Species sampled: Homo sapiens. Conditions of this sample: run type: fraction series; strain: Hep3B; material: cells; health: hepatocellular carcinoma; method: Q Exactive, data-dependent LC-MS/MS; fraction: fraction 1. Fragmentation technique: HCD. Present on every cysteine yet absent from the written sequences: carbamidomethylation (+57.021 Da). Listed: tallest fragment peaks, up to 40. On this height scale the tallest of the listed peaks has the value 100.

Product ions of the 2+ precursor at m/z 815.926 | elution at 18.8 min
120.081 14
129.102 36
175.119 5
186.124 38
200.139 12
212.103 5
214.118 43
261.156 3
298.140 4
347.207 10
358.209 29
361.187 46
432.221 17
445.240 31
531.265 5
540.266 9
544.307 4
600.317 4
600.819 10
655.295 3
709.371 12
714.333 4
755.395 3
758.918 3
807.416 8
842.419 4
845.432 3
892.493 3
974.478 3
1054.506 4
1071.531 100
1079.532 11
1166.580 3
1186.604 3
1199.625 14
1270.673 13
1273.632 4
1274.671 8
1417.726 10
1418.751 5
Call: NVFAKPEATEVSPNK
How sure: 99%
Elemental formula: C72H115N19O24
Calculated monoisotopic mass: 1629.8362 Da
Backbone bonds with an ion: 10 of 14
Species: Homo sapiens
Observed mass: 1629.837 Da
Peak annotations:
- 261.156: y2
- 358.209: y3
- 445.240: y4
- 544.307: y5
- 845.432: y8
- 974.478: y9
- 1071.531: y10
- 1199.625: y11
- 600.317: y11^2
- 1270.673: y12
- 1417.726: y13
- 709.371: y13^2
- 214.118: b2
- 361.187: b3
- 432.221: b4
- 1186.604: b11
- 1273.632: b12
- 129.102: y1-H2O
- 1054.506: y10-NH3
- 186.124: a2
- 807.416: prec-NH3^2
- 200.139: internal AK
- 212.103: internal PN
- 298.140: internal PEA
- 347.207: internal FAK
- 120.081: immonium F